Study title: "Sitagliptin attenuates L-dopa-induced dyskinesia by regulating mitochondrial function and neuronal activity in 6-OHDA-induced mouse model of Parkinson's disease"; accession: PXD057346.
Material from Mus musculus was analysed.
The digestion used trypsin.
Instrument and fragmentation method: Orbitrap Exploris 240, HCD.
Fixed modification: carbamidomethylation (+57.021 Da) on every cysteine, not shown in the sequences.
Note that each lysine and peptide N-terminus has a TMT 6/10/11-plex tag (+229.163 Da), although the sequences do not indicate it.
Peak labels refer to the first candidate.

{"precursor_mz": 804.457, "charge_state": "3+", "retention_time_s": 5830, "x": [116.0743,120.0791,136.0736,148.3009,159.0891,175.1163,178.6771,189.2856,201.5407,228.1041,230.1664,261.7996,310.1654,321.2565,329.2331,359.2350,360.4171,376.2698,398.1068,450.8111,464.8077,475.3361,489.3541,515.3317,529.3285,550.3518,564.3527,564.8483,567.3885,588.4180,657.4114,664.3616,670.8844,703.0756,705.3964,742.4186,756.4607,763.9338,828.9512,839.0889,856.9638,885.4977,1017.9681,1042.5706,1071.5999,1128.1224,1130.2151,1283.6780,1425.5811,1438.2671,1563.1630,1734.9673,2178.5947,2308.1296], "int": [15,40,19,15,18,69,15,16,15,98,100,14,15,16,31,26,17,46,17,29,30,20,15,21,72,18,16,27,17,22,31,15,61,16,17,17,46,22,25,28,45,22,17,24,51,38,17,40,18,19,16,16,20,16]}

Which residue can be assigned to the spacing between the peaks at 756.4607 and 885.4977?
For a gap of 129.0370, the match is glutamate (E), with residue mass 129.0426.

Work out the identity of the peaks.
175.1163 y_1, 359.2350 y_3, 756.4607 y_7, 885.4977 y_8, 1071.5999 y_10, 1283.6780 y_12, 329.2331 b_1, 464.8077 b_4(2+), 529.3285 b_5(2+), 564.8483 b_6(2+), 670.8844 b_8(2+), 763.9338 b_10(2+), 856.9638 b_12(2+), 705.3964 b_9-H2O(2+), 230.1664 whole tag

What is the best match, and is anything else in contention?
VLKEQ[Deamidated]APDSVEGLLNALR
Match confidence: 99%

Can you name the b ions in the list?
b1, b4, b5, b6, b8, b10 and b12.

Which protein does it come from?
CYFIP-related Rac1 interactor A (Cyria, Q8BHZ0), residues 286 to 303.

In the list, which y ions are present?
y1, y3, y7, y8, y10 and y12.

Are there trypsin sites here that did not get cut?
The sequence shows 1: after K3.